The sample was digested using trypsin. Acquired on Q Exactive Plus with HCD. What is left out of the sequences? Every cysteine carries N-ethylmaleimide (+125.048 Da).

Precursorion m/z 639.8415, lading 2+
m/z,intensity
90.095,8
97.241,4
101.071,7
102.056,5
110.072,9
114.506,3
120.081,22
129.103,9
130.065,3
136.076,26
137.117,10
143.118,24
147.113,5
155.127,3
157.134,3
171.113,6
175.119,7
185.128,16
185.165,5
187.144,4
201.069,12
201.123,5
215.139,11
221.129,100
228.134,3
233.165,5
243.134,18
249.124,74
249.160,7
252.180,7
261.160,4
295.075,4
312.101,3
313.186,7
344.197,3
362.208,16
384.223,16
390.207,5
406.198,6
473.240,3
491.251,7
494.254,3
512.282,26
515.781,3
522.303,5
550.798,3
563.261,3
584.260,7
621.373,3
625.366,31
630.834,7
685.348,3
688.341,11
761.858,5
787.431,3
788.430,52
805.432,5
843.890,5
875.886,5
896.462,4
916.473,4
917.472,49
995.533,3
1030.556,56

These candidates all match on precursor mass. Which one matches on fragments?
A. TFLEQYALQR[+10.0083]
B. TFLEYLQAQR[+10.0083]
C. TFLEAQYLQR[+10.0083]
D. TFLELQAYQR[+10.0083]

B fits best.

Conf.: 0.99
Matched peaks: immonium Q 101.07, immonium E 102.06, immonium F 120.08, immonium Y 136.08, y1 185.13, int(LE-CO) 215.14, a2 221.13, int(FL-CO) 233.17, int(LE) 243.13, b2 249.12, int(FL) 261.16, y2 313.19, b3-H2O 344.20, b3 362.21, y3 384.22, int(LEY) 406.20, b4-H2O 473.24, b4 491.25, y4 512.28, y8++ 515.78, y5 625.37, precursor-H2O++ 630.83, y6 788.43, y7 917.47, y8 1030.56